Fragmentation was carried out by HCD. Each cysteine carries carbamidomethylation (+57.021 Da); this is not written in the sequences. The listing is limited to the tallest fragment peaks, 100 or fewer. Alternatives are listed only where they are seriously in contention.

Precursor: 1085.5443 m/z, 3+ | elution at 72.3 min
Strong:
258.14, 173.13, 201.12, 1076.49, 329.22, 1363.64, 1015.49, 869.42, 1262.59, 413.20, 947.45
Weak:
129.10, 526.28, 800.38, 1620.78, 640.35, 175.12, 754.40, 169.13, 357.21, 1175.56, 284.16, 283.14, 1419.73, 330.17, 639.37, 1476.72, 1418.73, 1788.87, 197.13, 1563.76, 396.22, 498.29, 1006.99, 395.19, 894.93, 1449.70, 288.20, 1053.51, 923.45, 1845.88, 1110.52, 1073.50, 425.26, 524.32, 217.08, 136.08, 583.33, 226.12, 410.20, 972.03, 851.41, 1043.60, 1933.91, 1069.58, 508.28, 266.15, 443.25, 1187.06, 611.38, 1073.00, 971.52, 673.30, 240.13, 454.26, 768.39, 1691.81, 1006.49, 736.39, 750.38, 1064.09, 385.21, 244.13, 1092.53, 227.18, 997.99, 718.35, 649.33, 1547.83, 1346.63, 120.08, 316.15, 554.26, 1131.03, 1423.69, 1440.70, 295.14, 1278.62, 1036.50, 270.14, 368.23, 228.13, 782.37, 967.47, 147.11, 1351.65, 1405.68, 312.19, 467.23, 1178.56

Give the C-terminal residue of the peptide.
Arginine, i.e. R.

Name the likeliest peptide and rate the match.
SIGVPVSELLDDPSGPAGSLTSVEFCGGTHLR
P(correct): 99%

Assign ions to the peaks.
258.14: b3
173.13: a2
201.12: b2
1076.49: y9
329.22: a4
1363.64: y12
1015.49: y20^2+
1262.59: y11
413.20: int PVSE
947.45: y8
526.28: int PVSEL
800.38: y7
1620.78: y15
640.35: y6
175.12: y1
169.13: int VP-CO
357.21: b4
1175.56: y10
284.16: int PVS
283.14: int GPAG
330.17: int SEL
639.37: int PVSELL
1476.72: y13
1788.87: y17
197.13: int VP
1563.76: y14
1006.99: y20-H2O^2+ iso1
894.93: y17^2+
1449.70: y28^2+
288.20: y2
923.45: y18^2+
1845.88: y18
1073.50: y21^2+ iso1
425.26: y3
217.08: int SE
583.33: y5
226.12: int GPA
410.20: int PSGPA
266.15: int PVS-H2O
443.25: int SELL
1187.06: y23^2+
1073.00: y21^2+
240.13: b3-H2O
454.26: b5
1691.81: y16
1006.49: y20-H2O^2+
227.18: int LL
120.08: immonium F
316.15: int VSE
1440.70: y28-H2O^2+
1351.65: y26^2+
467.23: int PSGPAG

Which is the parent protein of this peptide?
Alanine--tRNA ligase, cytoplasmic (AARS1, P49588), residues 698 to 729.